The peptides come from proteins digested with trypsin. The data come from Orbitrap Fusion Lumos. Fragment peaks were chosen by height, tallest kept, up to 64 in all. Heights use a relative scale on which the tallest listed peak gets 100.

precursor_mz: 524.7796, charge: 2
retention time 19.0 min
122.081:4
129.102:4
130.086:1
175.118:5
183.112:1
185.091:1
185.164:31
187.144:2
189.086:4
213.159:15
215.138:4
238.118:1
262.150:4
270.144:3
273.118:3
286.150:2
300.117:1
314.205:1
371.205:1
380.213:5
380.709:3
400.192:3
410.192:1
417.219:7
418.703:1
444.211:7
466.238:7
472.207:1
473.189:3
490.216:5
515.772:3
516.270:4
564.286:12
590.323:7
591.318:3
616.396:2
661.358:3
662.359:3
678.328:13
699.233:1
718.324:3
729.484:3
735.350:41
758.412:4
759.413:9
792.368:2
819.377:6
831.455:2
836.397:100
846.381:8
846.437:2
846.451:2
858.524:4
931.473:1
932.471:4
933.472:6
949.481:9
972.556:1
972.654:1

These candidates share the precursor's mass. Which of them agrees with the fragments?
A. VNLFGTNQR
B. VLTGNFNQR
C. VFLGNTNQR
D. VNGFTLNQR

B.

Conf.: 0.99
Identified fragments:
836.397,y7
735.350,y6
185.164,a2
213.159,b2
678.328,y5
564.286,y4
949.481,y8
417.219,y3
466.238,y8-H2O^2+
819.377,y7-NH3
175.118,y1
516.270,p-NH3^2+
215.138,internal LT
515.772,p-H2O^2+
718.324,y6-NH3
400.192,y3-NH3
273.118,internal TGN
187.144,internal LT-CO
286.150,y2-NH3
410.192,y7-NH3^2+
931.473,y8-H2O
418.703,y7^2+
314.205,b3
Another precursor seems to contribute: LSSPATLNSR/2 at m/z 523.29, with y2 262.150, y5 590.323, y6 661.358, y7 758.412, y9 932.471